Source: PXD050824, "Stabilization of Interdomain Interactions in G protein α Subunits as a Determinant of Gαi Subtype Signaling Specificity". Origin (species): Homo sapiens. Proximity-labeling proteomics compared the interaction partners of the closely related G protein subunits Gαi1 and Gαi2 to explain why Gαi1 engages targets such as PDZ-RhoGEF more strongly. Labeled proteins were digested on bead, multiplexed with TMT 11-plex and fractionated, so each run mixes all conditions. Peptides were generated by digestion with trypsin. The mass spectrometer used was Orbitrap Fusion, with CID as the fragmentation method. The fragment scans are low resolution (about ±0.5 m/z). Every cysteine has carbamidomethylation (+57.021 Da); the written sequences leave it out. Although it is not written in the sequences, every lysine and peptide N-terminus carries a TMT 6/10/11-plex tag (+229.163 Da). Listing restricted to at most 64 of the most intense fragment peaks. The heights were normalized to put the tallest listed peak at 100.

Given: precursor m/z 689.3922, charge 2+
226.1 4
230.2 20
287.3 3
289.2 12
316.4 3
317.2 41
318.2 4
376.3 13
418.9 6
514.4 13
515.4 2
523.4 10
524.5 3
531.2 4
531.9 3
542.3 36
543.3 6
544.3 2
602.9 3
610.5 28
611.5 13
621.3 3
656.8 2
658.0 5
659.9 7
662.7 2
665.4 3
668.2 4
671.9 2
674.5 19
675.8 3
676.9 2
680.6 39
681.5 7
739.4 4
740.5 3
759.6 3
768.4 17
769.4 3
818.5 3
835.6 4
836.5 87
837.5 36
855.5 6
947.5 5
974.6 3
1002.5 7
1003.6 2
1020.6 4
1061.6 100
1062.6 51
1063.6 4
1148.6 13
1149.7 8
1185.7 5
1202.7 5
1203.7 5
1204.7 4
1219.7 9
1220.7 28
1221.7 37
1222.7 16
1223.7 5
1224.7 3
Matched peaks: 376.3 y1 +K | 523.4 y2 +F | 610.5 y3 +S | 739.4 y4 +E | 836.5 y5 +P | 418.9 y5^2+ | 1061.6 y7 +PQ | 317.2 b1 +S | 542.3 b3 +PQ | 768.4 b5 +PE | 855.5 b6 +S | 1002.5 b7 +F | 818.5 y5-H2O | 947.5 y6-NH3 | 289.2 a1 | 514.4 a3 | 974.6 a7 | 680.6 p-H2O^2+ | 524.5 y2 13C | 543.3 b3 13C | 611.5 y3 13C | 769.4 b5 13C | 837.5 y5 13C | 1003.6 b7 13C | 1062.6 y7 13C
Peptide candidates:
- SPQPESFK, probability 0.99
Precursor mass error: -0.5 ppm | Backbone bonds with an ion: 6 of 7 | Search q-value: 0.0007 | From protein: Proliferation marker protein Ki-67 (MKI67, P46013) | Location: 2466-2473 | Protein's organism: Homo sapiens | Neutral mass: 1376.770 Da